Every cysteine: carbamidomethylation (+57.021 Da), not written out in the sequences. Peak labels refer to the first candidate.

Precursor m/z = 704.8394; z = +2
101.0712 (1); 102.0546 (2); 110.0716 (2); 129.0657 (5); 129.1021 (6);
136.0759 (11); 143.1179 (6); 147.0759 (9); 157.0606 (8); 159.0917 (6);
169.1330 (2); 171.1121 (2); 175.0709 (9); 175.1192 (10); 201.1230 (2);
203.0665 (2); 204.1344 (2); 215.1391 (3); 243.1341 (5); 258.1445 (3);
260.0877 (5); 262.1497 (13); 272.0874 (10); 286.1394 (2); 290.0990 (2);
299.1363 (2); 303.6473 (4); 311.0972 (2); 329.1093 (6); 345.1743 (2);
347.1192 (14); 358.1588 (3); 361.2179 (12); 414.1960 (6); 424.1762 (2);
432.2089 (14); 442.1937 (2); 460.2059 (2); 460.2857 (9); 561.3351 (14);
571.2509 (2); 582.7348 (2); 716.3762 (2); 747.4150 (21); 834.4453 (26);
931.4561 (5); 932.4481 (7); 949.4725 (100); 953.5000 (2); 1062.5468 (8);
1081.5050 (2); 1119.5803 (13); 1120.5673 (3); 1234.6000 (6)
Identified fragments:
- 949.4725: y8
- 834.4453: y7
- 747.4150: y6
- 561.3351: y5
- 432.2089: a5
- 347.1192: b4
- 1119.5803: y10
- 262.1497: y2
- 361.2179: y3
- 175.1192: y1
- 272.0874: b3-H2O
- 175.0709: b2
- 147.0759: a2
- 460.2857: y4
- 157.0606: b2-H2O
- 1062.5468: y9
- 932.4481: y8-NH3
- 329.1093: b4-H2O
- 159.0917: W immonium
- 143.1179: internal-GL-CO
- 1234.6000: y11
- 931.4561: y8-H2O
- 260.0877: internal-SDG
- 290.0990: b3
- 286.1394: internal-DGL
- 442.1937: b5-H2O
- 460.2059: b5
- 171.1121: internal-GL
- 203.0665: internal-SD
- 201.1230: internal-TV
Ranked matches:
- SSDGLN[Deamidated]SWTVVSR [0.99]
Modifications: deamidation on N6
Chemical formula: C59H93N17O23
Calculated monoisotopic mass: 1407.6630 Da
Precursor mass error: +0.9 ppm
Share of listed intensity explained: 82%
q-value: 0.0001
From protein: DUF4391 domain-containing protein (IGS65_002690, A0AAX1K4G0)
Protein positions: 361-373
Precursor neutral mass: 1407.664 Da
Stretches of unproven order: none

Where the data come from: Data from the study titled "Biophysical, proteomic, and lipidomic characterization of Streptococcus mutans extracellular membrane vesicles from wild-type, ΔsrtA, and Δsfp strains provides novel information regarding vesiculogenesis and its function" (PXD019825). The sample was taken from Streptococcus mutans serotype C. Protease for the digest: trypsin. Measurements were performed with Q Exactive HF as the instrument.